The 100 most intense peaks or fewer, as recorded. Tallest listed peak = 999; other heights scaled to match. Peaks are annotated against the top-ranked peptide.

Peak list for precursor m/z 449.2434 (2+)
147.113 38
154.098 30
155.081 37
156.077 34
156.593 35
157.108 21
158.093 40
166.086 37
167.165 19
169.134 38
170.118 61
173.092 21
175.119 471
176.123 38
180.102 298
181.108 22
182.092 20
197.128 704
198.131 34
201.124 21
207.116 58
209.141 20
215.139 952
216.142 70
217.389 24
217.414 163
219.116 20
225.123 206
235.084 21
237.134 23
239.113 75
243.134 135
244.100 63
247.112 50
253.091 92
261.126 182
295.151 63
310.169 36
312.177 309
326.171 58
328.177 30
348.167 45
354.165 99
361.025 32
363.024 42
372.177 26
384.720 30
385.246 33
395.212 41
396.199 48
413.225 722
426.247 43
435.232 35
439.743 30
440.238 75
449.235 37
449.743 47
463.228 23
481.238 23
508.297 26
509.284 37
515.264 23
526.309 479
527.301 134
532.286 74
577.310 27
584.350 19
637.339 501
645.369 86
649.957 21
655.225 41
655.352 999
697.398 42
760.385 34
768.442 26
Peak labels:
y1 +R 175.12
y2 +H 312.18
y3 +T 413.23
y4 +L 526.31
y5 +E 655.35
y5 2+ 328.18
y6 +I 768.44
y6 2+ 384.72
b2 +EI 243.13
b3 +E 372.18
y1-H2O 157.11
y1-NH3 158.09
y2-NH3 295.15
y3-H2O 395.21
y3-NH3 396.20
y4-H2O 508.30
y4-NH3 509.28
y5-H2O 637.34
b2-H2O 225.12
b3-H2O 354.17
a2 215.14
prec-H2O 2+ 440.24
internal TH 239.11
internal ELTH 481.24
y1 isotope 176.12
a2 isotope 216.14
Best match: EIELTHR, probability 99%
PTMs: none
Elemental formula: C38H64N12O13
Calculated mass: 896.4716 Da
Error: +0.7 ppm
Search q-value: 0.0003
Species: Homo sapiens
Neutral mass: 896.472 Da
Order not fixed by the main ion series: none

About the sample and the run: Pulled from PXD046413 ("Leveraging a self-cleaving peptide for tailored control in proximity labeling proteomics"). The sample was taken from Homo sapiens. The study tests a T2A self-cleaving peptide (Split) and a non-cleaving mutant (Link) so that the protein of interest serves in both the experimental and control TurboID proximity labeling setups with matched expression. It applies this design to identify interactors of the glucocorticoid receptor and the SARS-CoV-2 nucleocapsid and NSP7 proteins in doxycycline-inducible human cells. Recorded for this sample: material: cells; extract: streptavidin pull-down of biotinylated proteins. The peptides result from digestion with trypsin. Spectrometer: Q Exactive HF. Multiply charged fragments may be listed at their singly charged m/z, since the data were charge-deconvoluted.